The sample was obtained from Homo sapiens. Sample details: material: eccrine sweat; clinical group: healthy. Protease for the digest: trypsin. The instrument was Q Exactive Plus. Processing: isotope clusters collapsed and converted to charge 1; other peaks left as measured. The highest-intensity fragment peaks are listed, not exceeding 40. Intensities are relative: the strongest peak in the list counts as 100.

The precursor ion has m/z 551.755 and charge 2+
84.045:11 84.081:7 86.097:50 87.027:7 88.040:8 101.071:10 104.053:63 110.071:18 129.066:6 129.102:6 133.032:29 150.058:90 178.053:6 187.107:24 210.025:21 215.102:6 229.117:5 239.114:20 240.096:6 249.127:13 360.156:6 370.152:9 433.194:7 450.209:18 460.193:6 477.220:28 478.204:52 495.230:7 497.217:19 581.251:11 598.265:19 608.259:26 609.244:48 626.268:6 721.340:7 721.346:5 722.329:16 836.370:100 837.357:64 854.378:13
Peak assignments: 150.06 = y1 +M, 249.13 = y2 +V, 495.23 = b4, 626.27 = b5 +M, 854.38 = b7 +LD, 239.11 = b2-18, 240.10 = b2-17, 478.20 = b4-17, 608.26 = b5-18, 609.24 = b5-17, 721.35 = b6-18, 722.33 = b6-17, 836.37 = b7-18, 837.36 = b7-17, 101.07 = a1, 187.11 = int(DV-28), 215.10 = int(DV), 229.12 = int(LD), 360.16 = int(MLD), 370.15 = int(THM), 497.22 = int(HMLD), 84.05 = imm Q-17, 86.10 = imm L/I, 88.04 = imm D, 104.05 = imm M, 110.07 = imm H
Ranking:
  QQTHMLDVM, probability 0.99
PTMs: none
Chemical formula: C45H75N13O15S2
Theoretical neutral mass: 1101.4947 Da
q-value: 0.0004
Protein's organism: Homo sapiens
Measured neutral mass: 1101.495 Da
Cleavage: one end was not made by the enzyme
Stretches of unproven order: Q1-H4, L6-D7